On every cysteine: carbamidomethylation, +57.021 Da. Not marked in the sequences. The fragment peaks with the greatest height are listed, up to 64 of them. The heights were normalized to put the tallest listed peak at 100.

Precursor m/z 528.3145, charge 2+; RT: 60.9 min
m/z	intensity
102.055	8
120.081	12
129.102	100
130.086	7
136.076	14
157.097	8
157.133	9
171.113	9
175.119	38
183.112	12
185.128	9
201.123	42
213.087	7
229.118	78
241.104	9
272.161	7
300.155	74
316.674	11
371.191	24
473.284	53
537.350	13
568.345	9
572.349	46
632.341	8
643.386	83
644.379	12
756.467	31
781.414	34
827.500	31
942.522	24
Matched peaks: y1 +R (175.119), y4 +GLQ (473.284), y5 +V (572.349), y6 +A (643.386), y7 +L (756.467), y8 +A (827.500), y9 +D (942.522), b2 +ID (229.118), b3 +A (300.155), a2 (201.123), a3 (272.161), internal-VG-CO (129.102), internal-VG (157.097), internal-AL-CO (157.133), internal-AV (171.113), internal-AL (185.128), internal-DALA (371.191)
Putative peptide: IDALAVGLQR
Chance of being right: 0.99
Modified residues: none; Molecular formula: C46H82N14O14; Error: +0.9 ppm

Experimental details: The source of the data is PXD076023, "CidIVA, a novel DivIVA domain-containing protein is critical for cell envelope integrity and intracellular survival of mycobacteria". Sample details: organism: Mycobacterium smegmatis; material: cell lysate immunoprecipitate; treatment: anti-FLAG pull-down; time: 12 h growth. The protein sample was treated with trypsin for digestion. The instrument in this experiment was orbitrap; ions were fragmented by HCD.